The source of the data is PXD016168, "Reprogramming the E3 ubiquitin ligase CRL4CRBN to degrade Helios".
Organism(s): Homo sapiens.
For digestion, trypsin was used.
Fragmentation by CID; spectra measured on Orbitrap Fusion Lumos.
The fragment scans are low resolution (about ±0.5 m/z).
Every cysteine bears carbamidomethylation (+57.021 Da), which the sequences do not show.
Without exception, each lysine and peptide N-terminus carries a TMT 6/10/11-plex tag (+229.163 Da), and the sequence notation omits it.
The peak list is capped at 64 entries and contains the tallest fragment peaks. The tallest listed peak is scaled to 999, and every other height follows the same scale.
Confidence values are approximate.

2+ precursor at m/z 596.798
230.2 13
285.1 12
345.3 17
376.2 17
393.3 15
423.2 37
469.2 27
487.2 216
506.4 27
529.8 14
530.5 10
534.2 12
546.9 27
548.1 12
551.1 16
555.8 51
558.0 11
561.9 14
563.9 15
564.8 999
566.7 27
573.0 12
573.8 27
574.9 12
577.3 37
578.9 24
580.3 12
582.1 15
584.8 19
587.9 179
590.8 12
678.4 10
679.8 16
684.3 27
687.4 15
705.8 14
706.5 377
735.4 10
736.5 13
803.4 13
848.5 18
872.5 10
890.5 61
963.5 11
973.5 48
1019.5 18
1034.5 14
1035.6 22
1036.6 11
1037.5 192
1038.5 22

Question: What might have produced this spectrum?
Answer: YIAEPSM(ox)H (confidence 0.99)

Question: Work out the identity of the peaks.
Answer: y4-H2O at 469.2, y4 at 487.2, b2 at 506.4, b3 at 577.3, prec-H2O^2 at 587.9, b4 at 706.5, b6 at 890.5, b7 at 1037.5, b7 isotope at 1038.5

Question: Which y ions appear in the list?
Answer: y4.

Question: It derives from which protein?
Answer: Pre-mRNA-processing factor 17 (CDC40, O60508), residues 455 to 462.

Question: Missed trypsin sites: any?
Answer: No.

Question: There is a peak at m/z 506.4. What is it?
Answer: mz=506.4; ion=b2; description=the first 2 residues (YI), charge 1+